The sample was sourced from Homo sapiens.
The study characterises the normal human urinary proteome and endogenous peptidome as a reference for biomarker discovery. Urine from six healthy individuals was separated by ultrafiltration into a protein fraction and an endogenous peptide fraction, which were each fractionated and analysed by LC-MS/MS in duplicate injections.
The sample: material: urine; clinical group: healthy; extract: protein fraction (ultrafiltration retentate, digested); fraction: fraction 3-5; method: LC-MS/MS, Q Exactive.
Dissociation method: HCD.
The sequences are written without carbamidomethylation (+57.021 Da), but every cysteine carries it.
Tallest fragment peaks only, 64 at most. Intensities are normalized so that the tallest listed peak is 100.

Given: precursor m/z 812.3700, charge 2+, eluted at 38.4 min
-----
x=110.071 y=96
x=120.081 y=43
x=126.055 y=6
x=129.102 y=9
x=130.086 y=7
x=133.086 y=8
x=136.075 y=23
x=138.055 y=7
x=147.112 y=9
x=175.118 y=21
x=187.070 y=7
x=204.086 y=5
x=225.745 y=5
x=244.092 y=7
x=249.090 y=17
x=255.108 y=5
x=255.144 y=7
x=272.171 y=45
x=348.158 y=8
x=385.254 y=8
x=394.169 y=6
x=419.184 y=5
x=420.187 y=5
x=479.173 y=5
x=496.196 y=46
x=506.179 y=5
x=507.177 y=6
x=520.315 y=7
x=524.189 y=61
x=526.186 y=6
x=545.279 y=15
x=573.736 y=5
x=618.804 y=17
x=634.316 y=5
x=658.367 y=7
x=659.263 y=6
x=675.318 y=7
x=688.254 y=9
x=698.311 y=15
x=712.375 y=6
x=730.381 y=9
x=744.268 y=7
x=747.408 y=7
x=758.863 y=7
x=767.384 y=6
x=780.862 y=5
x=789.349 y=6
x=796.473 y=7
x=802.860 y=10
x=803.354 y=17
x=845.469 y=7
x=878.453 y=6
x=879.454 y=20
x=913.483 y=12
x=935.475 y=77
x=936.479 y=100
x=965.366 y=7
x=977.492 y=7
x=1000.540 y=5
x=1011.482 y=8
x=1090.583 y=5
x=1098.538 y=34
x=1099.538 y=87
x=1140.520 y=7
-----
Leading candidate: CIN[Deamidated]HYGGYLCLPR
How sure: favoured, 80%
Could also be: CINHYGGYLCLPR isolated at M+1 [outside chance, 10%]
The 1 Da shift has two readings: isotope or deamidation.
From protein: EGF-containing fibulin-like extracellular matrix protein 2 (EFEMP2, O95967)
Protein's organism: Homo sapiens
Annotated peaks for the first candidate:
ion	m/z
y1	175.118
y2	272.171
y3	385.254
y4	545.279
y5	658.367
y7	878.453
y8	935.475
y9	1098.538
y2-NH3	255.144
imm H	110.071
imm Y	136.075